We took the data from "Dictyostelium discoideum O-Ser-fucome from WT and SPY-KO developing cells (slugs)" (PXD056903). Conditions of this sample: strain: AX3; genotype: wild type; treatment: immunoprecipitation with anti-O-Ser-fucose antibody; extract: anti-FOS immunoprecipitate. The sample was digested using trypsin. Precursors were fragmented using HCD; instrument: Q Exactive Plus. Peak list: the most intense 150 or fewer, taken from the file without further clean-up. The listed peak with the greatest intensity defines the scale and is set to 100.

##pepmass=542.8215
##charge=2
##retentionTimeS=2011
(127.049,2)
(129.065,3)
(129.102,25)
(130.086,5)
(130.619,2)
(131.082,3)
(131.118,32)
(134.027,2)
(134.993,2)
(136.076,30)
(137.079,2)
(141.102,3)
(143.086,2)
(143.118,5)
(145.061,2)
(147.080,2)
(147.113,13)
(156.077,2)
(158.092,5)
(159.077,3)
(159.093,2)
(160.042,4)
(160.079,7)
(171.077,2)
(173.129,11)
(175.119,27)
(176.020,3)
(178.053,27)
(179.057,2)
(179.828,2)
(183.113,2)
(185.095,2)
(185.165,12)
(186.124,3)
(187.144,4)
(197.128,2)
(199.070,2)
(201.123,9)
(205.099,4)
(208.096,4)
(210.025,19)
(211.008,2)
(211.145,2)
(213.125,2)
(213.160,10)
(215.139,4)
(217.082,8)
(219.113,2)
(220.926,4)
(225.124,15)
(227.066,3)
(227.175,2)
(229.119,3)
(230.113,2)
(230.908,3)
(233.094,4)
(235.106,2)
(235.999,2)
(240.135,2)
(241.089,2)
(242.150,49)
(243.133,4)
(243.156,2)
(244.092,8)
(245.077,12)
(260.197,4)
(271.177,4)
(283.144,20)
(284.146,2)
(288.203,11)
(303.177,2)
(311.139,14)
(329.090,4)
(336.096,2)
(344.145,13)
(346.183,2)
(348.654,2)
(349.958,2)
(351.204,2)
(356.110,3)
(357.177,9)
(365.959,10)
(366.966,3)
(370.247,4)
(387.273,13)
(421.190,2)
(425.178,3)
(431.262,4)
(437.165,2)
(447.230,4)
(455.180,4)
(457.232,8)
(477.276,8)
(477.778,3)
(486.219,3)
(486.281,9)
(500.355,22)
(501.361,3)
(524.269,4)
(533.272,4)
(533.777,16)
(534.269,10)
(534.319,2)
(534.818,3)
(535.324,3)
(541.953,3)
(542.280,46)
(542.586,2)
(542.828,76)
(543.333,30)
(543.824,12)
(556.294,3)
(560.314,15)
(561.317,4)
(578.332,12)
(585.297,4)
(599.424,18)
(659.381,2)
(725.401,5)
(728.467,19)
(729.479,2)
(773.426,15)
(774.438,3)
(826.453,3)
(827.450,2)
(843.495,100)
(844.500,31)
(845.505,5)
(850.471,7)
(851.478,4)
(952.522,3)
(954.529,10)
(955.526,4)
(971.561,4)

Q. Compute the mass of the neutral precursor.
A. 1083.628 Da, where the mass equals 2 times (m/z − 1.00728).

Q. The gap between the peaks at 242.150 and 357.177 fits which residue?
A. With a residue mass of 115.027, aspartate (D) matches the gap of 115.027.

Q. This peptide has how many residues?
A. The peptide is 9 residues long.

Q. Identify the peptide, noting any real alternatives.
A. LQDEVIVLR
Conf.: 99%

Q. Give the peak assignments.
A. y1 (175.119); y2 (288.203); y3 (387.273); y4 (500.355); y5 (599.424); y6 (728.467); y7 (843.495); y8 (971.561); y8^2 (486.281); b2 (242.150); b3 (357.177); b4 (486.219); y1-NH3 (158.092); y2-NH3 (271.177); y3-NH3 (370.247); y8-NH3 (954.529); y8-H2O^2 (477.276); b2-NH3 (225.124); internal DEV (344.145); internal DEVI (457.232); b2 13C (243.156); y8-H2O^2 13C (477.778); y4 13C (501.361); y7 13C (844.500); y7 13C2 (845.505); y8-NH3 13C (955.526)
Probable co-eluting peptide: GSNTFFGNLK, charge 2, m/z 542.78; its peaks: b2 (145.061); y1 (147.113); y2 (260.197); y4 (431.262); y5 (578.332); y6 (725.401); y7 (826.453)